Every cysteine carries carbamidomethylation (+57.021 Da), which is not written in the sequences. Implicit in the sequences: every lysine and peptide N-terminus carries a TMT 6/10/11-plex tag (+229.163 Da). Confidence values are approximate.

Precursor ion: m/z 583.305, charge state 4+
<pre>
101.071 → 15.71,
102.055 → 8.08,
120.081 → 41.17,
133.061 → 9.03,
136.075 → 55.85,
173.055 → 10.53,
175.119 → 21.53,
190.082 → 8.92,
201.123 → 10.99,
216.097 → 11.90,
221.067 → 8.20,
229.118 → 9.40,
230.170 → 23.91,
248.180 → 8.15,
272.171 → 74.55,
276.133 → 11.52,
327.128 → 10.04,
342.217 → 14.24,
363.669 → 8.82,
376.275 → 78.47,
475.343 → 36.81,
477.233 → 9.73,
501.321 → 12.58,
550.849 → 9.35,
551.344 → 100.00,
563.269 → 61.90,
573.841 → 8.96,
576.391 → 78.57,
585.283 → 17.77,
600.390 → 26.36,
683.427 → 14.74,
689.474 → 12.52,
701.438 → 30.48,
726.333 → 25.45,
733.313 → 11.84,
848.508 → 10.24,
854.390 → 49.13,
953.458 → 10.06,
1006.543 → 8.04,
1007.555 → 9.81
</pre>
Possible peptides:
1. SMDYQVEAGSENTLTVK (99%)
Mods: only the fixed ones | Monoisotopic mass: 2329.1877 Da | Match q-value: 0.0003 | Order not shown by the fragments: S1-D3, E7-T13
Fragment assignments:
  376.28 y1
  475.34 y2
  576.39 y3
  689.47 y4
  563.27 b3
  726.33 b4
  854.39 b5
  953.46 b6
  201.12 int. TV
  216.10 int. NT
  229.12 int. VE
  101.07 imm Q
  102.06 imm E
  136.08 imm Y
  230.17 intact tag

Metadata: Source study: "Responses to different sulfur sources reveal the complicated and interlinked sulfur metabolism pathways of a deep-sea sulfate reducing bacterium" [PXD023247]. Material from Oceanidesulfovibrio marinus was analysed. Sample conditions: run type: fraction series; strain: CS1; material: cells. Digestion of the proteins employed trypsin. Spectra from Q Exactive Plus, fragmentation method HCD.